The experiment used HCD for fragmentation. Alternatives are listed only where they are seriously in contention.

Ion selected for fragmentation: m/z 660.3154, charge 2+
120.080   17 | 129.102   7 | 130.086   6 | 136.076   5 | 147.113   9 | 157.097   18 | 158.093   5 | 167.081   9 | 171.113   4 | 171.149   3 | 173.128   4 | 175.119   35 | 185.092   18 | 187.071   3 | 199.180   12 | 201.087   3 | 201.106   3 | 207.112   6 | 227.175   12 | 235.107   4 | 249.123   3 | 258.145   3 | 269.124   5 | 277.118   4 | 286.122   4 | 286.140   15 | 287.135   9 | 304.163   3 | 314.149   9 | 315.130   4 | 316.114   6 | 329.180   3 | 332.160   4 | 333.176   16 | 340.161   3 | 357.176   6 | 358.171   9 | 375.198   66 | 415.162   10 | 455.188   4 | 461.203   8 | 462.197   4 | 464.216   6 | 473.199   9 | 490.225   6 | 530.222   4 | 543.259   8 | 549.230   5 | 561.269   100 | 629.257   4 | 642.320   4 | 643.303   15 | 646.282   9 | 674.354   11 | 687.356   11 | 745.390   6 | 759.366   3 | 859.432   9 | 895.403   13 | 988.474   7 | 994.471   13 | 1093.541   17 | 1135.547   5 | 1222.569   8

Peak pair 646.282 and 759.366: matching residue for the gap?
The separation is 113.084, consistent with leucine or isoleucine (L/I) at residue mass 113.084.

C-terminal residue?
Lysine, symbol K.

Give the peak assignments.
| m/z | ion |
|---|---|
| 120.080 | F immonium |
| 129.102 | y1-H2O |
| 130.086 | y1-NH3 |
| 147.113 | y1 |
| 157.097 | a2 |
| 167.081 | b2-H2O |
| 185.092 | b2 |
| 187.071 | int GE |
| 207.112 | int SF-CO |
| 235.107 | int SF |
| 249.123 | int FE-CO |
| 258.145 | y2-H2O |
| 277.118 | int FE |
| 286.122 | int PMG |
| 304.163 | a3 |
| 314.149 | b3-H2O |
| 315.130 | int ENA |
| 332.160 | b3 |
| 333.176 | y3 |
| 415.162 | int PMGE |
| 461.203 | b4 |
| 462.197 | int FENA |
| 464.216 | y4 |
| 543.259 | y5-H2O |
| 561.269 | y5 |
| 629.257 | b6-NH3 |
| 646.282 | b6 |
| 674.354 | y6 |
| 745.390 | y7 |
| 759.366 | b7 |
| 859.432 | y8 |
| 988.474 | y9 |
| 1135.547 | y10 |
| 1222.569 | y11 |

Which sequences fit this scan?
PSFENAIPMGEK 0.99

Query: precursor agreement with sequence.
Theoretical m/z 660.3186; mass error -4.9 ppm.

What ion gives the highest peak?
m/z 561.269 represents y5, namely the last 5 residues (PMGEK), charge 1+.

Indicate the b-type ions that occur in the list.
b2, b3, b4, b6 and b7.